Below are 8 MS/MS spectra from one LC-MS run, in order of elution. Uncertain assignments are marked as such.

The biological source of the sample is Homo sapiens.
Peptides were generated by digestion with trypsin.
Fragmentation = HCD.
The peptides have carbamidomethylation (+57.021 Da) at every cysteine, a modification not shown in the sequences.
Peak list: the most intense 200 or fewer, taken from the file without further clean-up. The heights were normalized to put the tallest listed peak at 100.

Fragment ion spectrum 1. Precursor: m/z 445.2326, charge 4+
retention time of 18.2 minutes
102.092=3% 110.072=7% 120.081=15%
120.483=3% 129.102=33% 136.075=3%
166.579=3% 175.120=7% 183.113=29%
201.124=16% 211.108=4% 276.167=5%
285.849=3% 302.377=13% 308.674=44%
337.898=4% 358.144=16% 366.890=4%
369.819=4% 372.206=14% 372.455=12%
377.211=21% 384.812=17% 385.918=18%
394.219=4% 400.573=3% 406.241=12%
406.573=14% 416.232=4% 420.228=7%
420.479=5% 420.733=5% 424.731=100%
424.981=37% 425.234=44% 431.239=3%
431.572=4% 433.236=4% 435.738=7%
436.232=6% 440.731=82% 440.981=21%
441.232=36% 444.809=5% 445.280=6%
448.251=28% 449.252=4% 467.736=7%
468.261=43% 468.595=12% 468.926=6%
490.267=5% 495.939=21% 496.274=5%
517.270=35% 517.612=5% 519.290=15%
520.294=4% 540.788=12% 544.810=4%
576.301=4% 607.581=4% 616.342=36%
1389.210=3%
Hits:
  EVM[+15.9949]GEKKESKPAATTR: near certain, 99%
Peak labels: y1 = 175.12, a2 = 201.12, b2-H2O = 211.11, y2 = 276.17, y6++ = 308.67, b3-H2O = 358.14, y3 = 377.21, y11+++ = 406.24, y11+++ isotope = 406.57, y8++ = 416.23, precursor-H2O++++ = 440.73, precursor-NH3++++ = 440.98, precursor-NH3++++ isotope = 441.23, y4 = 448.25, y4 isotope = 449.25, y13+++ = 468.26, y13+++ isotope = 468.60, y13+++ 2nd isotope = 468.93, y14+++ = 517.27, y5 = 519.29, y5 isotope = 520.29, y10++ = 544.81, y6 = 616.34

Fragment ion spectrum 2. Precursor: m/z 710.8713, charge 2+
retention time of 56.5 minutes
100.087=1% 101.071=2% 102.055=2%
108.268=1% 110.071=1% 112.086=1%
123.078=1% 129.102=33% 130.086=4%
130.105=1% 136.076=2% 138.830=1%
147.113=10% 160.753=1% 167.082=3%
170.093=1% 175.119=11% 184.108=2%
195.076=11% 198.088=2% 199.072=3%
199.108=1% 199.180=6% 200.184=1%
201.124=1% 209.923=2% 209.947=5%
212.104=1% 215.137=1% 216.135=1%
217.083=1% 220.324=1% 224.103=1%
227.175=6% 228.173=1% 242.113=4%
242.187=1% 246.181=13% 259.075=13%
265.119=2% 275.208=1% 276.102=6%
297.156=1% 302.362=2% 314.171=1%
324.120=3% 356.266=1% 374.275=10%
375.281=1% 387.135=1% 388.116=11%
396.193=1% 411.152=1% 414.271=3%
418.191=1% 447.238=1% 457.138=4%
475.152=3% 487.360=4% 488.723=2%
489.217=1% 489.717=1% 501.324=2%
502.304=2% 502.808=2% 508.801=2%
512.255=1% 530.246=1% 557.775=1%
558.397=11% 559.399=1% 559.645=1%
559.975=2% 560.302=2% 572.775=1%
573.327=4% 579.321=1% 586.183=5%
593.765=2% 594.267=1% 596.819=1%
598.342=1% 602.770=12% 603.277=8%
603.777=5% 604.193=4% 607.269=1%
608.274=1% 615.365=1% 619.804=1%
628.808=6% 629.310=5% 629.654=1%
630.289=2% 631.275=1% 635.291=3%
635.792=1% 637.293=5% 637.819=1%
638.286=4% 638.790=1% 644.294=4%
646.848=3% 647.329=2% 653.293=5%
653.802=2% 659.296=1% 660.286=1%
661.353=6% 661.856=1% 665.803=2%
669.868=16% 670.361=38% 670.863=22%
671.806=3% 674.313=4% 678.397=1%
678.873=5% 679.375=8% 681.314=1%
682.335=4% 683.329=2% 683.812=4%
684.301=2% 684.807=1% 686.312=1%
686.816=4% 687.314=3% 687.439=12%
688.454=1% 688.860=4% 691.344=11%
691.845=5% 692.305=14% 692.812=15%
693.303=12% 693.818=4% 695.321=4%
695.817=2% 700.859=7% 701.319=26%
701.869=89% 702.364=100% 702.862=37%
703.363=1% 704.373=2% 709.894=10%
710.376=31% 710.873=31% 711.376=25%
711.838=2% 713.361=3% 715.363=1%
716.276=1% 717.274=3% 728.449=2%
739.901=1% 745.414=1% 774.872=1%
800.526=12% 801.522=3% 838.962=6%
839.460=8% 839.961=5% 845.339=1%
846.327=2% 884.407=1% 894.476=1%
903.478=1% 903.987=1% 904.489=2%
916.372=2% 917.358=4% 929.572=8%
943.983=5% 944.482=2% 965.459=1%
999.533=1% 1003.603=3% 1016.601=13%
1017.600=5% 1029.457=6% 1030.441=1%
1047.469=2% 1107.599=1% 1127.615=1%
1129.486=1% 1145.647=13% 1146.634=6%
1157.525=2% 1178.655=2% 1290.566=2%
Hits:
  QM[+15.9949]ESELEALKVK: near certain, 99%
Peak labels: a1 = 101.07, imm E = 102.06, y1-H2O = 129.10, y1-NH3 = 130.09, y1-H2O isotope = 130.11, y1 = 147.11, int. ES-H2O = 199.07, b2-CH4SO = 212.10, int. ES = 217.08, y2-H2O = 228.17, int. LK = 242.19, y2 = 246.18, b2-NH3 = 259.08, b2 = 276.10, int. LEA = 314.17, y3-H2O = 356.27, y3 = 374.28, y3 isotope = 375.28, b3-H2O = 387.14, b3-NH3 = 388.12, b4-NH3 = 475.15, y4 = 487.36, y9++ = 508.80, y5 = 558.40, y5 isotope = 559.40, y10++ = 573.33, b5-NH3 = 604.19, b11-H2O++ = 628.81, b11-H2O++ isotope = 629.31, b11++ = 637.82, y11++ = 646.85, precursor-CH4SO++ = 678.87, precursor-CH4SO++ isotope = 679.38, y6 = 687.44, precursor-H2O++ = 701.87, precursor-NH3++ = 702.36, precursor-NH3++ isotope = 702.86, precursor-NH3++ 2nd isotope = 703.36, precursor++ = 710.87, precursor++ isotope = 711.38, b6-NH3 = 717.27, y7 = 800.53, b7-H2O = 845.34, b7-NH3 = 846.33, b8-H2O = 916.37, b8-NH3 = 917.36, y8 = 929.57, y9 = 1016.60, y9 isotope = 1017.60, b9-H2O = 1029.46, b9-NH3 = 1030.44, b9 = 1047.47, y10-H2O = 1127.62, y10 = 1145.65

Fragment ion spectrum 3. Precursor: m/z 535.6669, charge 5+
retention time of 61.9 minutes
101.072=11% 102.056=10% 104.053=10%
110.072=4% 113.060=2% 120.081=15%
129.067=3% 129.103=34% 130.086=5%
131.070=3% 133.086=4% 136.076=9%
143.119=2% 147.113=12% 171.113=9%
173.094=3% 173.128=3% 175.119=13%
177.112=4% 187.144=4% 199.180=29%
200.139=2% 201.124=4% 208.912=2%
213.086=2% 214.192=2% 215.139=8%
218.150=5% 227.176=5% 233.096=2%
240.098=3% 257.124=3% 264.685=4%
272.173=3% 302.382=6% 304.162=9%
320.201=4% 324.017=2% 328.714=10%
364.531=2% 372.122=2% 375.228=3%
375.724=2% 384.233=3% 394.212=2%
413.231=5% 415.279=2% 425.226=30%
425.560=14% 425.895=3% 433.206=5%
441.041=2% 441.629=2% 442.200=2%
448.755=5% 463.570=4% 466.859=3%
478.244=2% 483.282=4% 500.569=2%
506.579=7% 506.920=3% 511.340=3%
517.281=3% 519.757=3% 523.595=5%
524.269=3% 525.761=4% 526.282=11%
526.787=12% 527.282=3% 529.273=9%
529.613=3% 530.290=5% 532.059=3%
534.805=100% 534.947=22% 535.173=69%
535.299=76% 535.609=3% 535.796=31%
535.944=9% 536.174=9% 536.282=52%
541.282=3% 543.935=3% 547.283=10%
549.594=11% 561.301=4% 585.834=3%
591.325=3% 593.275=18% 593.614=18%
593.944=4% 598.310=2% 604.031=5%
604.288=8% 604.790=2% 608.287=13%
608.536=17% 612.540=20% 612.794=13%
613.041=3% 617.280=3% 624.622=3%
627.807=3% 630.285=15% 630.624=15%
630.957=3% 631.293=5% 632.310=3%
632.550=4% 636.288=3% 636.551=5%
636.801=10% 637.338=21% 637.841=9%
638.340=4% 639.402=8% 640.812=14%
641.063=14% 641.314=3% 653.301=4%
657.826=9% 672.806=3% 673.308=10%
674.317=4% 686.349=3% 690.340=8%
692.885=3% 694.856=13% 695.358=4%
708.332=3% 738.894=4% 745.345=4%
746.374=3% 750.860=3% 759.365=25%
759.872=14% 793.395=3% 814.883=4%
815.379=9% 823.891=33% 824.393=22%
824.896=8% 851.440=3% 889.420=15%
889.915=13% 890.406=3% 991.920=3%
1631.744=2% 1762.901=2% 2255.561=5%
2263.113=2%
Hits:
  LIRQQQEMEEDQRWLEKEER via the M+1 peak: very likely, 90%
Peak labels: imm Q = 101.07, imm E = 102.06, imm M = 104.05, y1 = 175.12, a2 = 199.18, b2 = 227.18, int. QQ = 257.12, y2 = 304.16, b5++ = 320.20, b6-H2O++ = 375.23, b6-NH3++ = 375.72, b6++ = 384.23, y9+++ = 425.23, y9+++ isotope = 425.56, y9+++ 2nd isotope = 425.90, y3 = 433.21, b7++ = 448.76, y10+++ = 463.57, y11+++ = 506.58, b4 = 511.34, precursor-NH3^5 = 532.06, int. RQQQ = 541.28, y12+++ = 549.59, y4 = 561.30, y13+++ = 593.28, y13+++ isotope = 593.61, y13+++ 2nd isotope = 593.94, y14+++ = 636.29, y9++ = 637.34, y9++ isotope = 637.84, y9++ 2nd isotope = 638.34, b5 = 639.40, y5-NH3 = 673.31, y5-NH3 isotope = 674.32, y10-NH3++ = 686.35, y5 = 690.34, y10++ = 694.86, y10++ isotope = 695.36, y11-NH3++ = 750.86, y11++ = 759.37, y11++ isotope = 759.87, y12-H2O++ = 814.88, y12-NH3++ = 815.38, y12++ = 823.89, y12++ isotope = 824.39, y12++ 2nd isotope = 824.90, y13++ = 889.42, y13++ isotope = 889.92

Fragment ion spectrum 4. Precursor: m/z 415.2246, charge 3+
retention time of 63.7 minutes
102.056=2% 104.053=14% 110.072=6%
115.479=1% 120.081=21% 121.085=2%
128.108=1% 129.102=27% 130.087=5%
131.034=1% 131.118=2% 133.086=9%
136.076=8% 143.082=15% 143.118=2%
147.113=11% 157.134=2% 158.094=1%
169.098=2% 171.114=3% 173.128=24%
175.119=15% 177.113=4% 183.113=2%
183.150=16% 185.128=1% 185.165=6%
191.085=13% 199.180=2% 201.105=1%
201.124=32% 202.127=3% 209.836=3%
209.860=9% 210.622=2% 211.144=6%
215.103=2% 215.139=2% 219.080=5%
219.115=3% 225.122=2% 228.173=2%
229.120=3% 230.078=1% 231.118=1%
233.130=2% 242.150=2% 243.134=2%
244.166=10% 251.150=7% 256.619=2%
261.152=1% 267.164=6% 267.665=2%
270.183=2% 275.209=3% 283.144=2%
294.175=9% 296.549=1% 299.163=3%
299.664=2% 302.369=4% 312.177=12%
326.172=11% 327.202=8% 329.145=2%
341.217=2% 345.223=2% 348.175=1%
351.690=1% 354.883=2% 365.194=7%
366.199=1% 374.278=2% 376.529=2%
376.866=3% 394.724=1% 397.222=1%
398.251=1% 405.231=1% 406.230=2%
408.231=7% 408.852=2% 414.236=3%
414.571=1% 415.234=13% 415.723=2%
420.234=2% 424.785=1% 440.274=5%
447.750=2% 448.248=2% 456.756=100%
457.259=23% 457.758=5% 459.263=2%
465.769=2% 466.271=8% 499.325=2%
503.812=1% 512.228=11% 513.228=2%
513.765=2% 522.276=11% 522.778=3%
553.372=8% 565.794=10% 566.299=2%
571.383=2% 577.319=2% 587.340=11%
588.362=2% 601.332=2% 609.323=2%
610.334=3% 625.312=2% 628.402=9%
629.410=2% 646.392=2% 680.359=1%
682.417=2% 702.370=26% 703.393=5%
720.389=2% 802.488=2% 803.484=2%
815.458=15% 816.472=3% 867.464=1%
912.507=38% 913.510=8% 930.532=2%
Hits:
  ISMPLDFKHR: near certain, 99%
Peak labels: imm M = 104.05, imm H = 110.07, imm F = 120.08, imm F isotope = 121.09, y1-NH3 = 158.09, a2 = 173.13, y1 = 175.12, b2-H2O = 183.11, int. PL-CO = 183.15, int. SM-CO = 191.09, b2 = 201.12, b2 isotope = 202.13, int. PL = 211.14, int. SM = 219.08, int. LD = 229.12, y4++ = 294.18, y2 = 312.18, int. PLD = 326.17, y5++ = 351.69, y6++ = 408.23, y3 = 440.27, y7-H2O++ = 447.75, y7-NH3++ = 448.25, y7++ = 456.76, y7++ isotope = 457.26, y7++ 2nd isotope = 457.76, y8-NH3++ = 513.77, y8++ = 522.28, y8++ isotope = 522.78, y9++ = 565.79, y9++ isotope = 566.30, y4 = 587.34, int. PLDFK = 601.33, y5 = 702.37, y6 = 815.46, y7 = 912.51, y7 isotope = 913.51

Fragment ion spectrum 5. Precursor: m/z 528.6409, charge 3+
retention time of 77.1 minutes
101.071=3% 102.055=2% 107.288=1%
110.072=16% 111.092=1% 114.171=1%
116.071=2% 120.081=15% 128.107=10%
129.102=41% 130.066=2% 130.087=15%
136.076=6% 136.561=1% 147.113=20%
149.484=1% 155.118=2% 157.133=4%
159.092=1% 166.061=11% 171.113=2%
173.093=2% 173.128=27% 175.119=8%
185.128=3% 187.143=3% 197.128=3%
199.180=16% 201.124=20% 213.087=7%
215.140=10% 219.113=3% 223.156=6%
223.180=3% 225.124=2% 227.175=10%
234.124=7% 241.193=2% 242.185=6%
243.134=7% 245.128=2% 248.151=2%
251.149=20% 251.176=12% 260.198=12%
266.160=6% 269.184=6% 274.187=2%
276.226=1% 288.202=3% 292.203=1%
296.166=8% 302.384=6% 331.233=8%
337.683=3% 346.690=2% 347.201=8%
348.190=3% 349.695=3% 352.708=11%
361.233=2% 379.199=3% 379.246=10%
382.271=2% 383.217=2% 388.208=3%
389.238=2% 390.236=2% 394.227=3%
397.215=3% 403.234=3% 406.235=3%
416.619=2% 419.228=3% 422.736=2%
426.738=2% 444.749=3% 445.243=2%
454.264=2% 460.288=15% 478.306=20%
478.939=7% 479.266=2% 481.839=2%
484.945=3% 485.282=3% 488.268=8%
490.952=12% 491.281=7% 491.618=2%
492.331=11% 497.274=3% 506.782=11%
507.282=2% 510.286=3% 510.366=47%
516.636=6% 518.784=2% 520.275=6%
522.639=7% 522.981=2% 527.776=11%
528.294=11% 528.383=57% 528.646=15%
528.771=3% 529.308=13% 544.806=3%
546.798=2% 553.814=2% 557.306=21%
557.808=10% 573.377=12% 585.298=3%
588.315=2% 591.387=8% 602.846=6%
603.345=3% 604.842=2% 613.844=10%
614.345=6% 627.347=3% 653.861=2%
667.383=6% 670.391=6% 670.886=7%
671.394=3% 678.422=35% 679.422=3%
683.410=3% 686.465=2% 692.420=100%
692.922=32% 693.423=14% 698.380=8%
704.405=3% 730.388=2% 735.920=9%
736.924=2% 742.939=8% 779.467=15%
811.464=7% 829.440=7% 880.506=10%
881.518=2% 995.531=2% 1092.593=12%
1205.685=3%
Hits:
  IHKLPDTTSIFALK: near certain, 99%
Peak labels: imm H = 110.07, imm F = 120.08, y1-H2O = 129.10, y1-NH3 = 130.09, y1 = 147.11, a2 = 223.16, y2-H2O = 242.19, b2 = 251.15, y2 = 260.20, y3 = 331.23, int. SIF = 348.19, b6++ = 352.71, b3-H2O = 361.23, b3 = 379.25, y7++ = 390.24, b7-H2O++ = 394.23, b7++ = 403.23, int. SIFA = 419.23, b8-H2O++ = 444.75, b8-NH3++ = 445.24, int. KLPD = 454.26, y4 = 478.31, b9-H2O++ = 488.27, y13+++ = 490.95, b4 = 492.33, b9++ = 497.27, precursor-H2O+++ = 522.64, precursor+++ = 528.65, b10-H2O++ = 544.81, y10++ = 546.80, b10++ = 553.81, y5 = 591.39, b11++ = 627.35, b12-H2O++ = 653.86, y12++ = 667.38, y6 = 678.42, y6 isotope = 679.42, b6 = 704.41, y13++ = 735.92, y7 = 779.47, y8 = 880.51, y9 = 995.53, y10 = 1092.59, y11 = 1205.69

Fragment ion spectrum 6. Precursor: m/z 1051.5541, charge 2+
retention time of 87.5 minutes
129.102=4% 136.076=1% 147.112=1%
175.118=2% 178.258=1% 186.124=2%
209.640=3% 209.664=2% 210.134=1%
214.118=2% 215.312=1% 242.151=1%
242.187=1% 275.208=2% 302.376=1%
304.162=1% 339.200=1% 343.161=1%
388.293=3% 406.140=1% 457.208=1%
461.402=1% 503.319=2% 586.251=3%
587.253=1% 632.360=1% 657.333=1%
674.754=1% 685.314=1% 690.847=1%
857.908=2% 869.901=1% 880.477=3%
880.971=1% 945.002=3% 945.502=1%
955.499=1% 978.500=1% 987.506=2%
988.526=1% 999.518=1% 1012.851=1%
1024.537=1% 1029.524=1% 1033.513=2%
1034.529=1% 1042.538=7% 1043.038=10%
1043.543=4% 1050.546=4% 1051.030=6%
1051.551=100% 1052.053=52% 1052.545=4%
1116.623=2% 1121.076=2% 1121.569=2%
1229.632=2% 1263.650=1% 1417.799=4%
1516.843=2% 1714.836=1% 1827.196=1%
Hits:
  NVENEVSTLKDQLEDLKK: near certain, 99%
Peak labels: y1-H2O = 129.10, y1 = 147.11, a2 = 186.12, b2 = 214.12, int. QL = 242.15, int. LK = 242.19, y2 = 275.21, b3 = 343.16, y3 = 388.29, b4 = 457.21, y4 = 503.32, b5 = 586.25, b5 isotope = 587.25, y5 = 632.36, b6 = 685.31, b15++ = 857.91, y15++ = 880.48, y15++ isotope = 880.97, y16++ = 945.00, y16++ isotope = 945.50, b17++ = 978.50, y8 = 988.53, precursor-H2O++ = 1042.54, precursor-NH3++ = 1043.04, precursor-NH3++ isotope = 1043.54, precursor++ = 1051.55, precursor++ isotope = 1052.05, y9 = 1116.62, y12 = 1417.80, y13 = 1516.84, b15 = 1714.84

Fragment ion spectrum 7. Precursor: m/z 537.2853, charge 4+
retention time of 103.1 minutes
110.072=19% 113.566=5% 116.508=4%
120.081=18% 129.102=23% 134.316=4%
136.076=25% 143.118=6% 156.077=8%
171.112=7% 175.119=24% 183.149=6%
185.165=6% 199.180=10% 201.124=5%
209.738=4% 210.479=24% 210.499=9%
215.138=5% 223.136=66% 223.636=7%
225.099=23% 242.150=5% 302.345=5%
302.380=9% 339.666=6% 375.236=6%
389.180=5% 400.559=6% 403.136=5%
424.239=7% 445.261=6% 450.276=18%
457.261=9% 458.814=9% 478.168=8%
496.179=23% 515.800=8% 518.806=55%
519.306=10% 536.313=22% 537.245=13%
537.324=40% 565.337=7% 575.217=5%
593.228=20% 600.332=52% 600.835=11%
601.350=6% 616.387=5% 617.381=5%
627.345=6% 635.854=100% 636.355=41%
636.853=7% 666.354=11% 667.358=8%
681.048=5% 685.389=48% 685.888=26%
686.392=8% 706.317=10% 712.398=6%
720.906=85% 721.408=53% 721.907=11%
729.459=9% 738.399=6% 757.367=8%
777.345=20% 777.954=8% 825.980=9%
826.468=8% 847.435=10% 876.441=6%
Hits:
  N[+0.9840]HQDPLAVAYHLIIDNRR: likely, 70%
  NHQ[+0.9840]DPLAVAYHLIIDNRR: long shot, 25%
These differ only in where the modification sits.
Peak labels (best match): imm H = 110.07, imm Y = 136.08, int. AV-CO = 143.12, int. AV = 171.11, y1 = 175.12, y3++ = 223.14, y3++ isotope = 223.64, a2 = 225.10, int. AVA = 242.15, b7++ = 389.18, y9+++ = 400.56, y10+++ = 424.24, y3 = 445.26, y7++ = 450.28, y11+++ = 457.26, b4-H2O = 478.17, b4 = 496.18, y8++ = 518.81, y8++ isotope = 519.31, b5-H2O = 575.22, b5 = 593.23, y9++ = 600.33, y9++ isotope = 600.84, y10-NH3++ = 627.35, y10++ = 635.85, y10++ isotope = 636.36, y10++ 2nd isotope = 636.85, y11++ = 685.39, y11++ isotope = 685.89, y11++ 2nd isotope = 686.39, b6 = 706.32, y12-NH3++ = 712.40, y12++ = 720.91, y12++ isotope = 721.41, y12++ 2nd isotope = 721.91, b7 = 777.35, y14++ = 825.98

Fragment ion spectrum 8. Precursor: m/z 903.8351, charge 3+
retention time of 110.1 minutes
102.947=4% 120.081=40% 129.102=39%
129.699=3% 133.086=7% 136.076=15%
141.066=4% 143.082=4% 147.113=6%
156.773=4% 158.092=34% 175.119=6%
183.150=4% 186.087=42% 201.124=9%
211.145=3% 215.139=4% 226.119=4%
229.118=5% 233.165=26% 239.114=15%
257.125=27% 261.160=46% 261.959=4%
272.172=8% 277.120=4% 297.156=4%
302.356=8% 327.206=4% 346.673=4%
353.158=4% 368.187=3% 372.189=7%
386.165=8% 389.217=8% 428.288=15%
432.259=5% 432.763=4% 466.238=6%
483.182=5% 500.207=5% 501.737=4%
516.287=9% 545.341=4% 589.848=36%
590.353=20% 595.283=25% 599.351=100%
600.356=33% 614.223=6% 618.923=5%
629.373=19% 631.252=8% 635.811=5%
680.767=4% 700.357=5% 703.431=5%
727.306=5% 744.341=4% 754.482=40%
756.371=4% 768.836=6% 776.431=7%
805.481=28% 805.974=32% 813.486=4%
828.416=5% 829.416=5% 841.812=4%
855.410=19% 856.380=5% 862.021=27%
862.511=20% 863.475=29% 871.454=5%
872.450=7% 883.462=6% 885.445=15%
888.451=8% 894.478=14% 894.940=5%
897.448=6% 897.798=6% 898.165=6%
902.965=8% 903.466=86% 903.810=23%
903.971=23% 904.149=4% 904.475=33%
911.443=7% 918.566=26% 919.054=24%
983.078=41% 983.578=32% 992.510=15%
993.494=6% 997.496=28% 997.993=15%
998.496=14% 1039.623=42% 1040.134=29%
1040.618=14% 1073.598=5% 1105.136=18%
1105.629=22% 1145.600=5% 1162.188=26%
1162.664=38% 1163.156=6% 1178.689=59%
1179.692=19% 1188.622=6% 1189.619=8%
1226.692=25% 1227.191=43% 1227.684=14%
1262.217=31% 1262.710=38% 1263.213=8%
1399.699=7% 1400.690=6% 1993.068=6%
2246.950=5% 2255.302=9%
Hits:
  NAAENMLEILGFKVPQAQPTKPALK via the M+1 peak: very likely, 90%
Peak labels: imm F = 120.08, y1-H2O = 129.10, int. AA = 143.08, y1 = 147.11, a2 = 158.09, b2 = 186.09, int. PQ = 226.12, b3-H2O = 239.11, b3 = 257.13, int. PQA = 297.16, int. PTK = 327.21, b4 = 386.17, y4 = 428.29, int. GFKV = 432.26, b5-NH3 = 483.18, b5 = 500.21, y11++ = 589.85, y11++ isotope = 590.35, b6-NH3 = 614.22, b6 = 631.25, y13++ = 703.43, b7-NH3 = 727.31, b7 = 744.34, y7 = 754.48, y15++ = 805.48, y16++ = 862.02, y17++ = 918.57, y18++ = 983.08, y18++ isotope = 983.58, y19++ = 1039.62, y19++ isotope = 1040.13, y20++ = 1105.14, y20++ isotope = 1105.63, y21++ = 1162.19, y11 = 1178.69, y11 isotope = 1179.69, b22++ = 1189.62, y22++ = 1226.69, y22++ isotope = 1227.19, y22++ 2nd isotope = 1227.68, y23++ = 1262.22, y23++ isotope = 1262.71, y23++ 2nd isotope = 1263.21